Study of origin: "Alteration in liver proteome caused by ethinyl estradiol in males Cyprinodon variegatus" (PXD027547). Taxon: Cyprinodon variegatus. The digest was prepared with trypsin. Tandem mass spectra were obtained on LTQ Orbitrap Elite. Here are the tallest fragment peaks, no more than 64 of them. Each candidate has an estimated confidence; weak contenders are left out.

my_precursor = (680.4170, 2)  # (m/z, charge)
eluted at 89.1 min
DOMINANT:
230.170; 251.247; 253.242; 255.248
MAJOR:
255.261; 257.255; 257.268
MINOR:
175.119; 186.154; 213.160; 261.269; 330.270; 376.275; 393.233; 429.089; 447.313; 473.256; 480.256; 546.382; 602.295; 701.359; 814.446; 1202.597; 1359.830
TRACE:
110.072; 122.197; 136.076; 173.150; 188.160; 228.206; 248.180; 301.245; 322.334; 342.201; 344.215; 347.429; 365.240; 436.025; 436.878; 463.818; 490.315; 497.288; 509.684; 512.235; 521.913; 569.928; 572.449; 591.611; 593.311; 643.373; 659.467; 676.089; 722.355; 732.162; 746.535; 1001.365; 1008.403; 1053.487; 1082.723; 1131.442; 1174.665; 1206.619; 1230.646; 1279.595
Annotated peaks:
  230.170 intact tag
  1359.830 parent+
  376.275 y1+
  602.295 b3+
  701.359 b4+
  814.446 b5+
  447.313 y2+
  546.382 y3+
  473.256 b2+
  659.467 y4+
  344.215 b1+
Peptide call: [TMT6plex]-NEEVLVAK[TMT6plex]
Confidence in the match: very likely, 90%
Modifications: a TMT 6/10/11-plex tag on the N-terminus and a TMT 6/10/11-plex tag on K8 | Molecular formula: C55[13C]8H108N12[15N]2O18 | Precursor error: +1.4 ppm | Matched intensity: 21% | Bonds covered: 7 of 7 | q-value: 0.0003 | Protein match: Ribosome biogenesis regulatory protein (A0A3Q2D8N1) | Residues: 84-91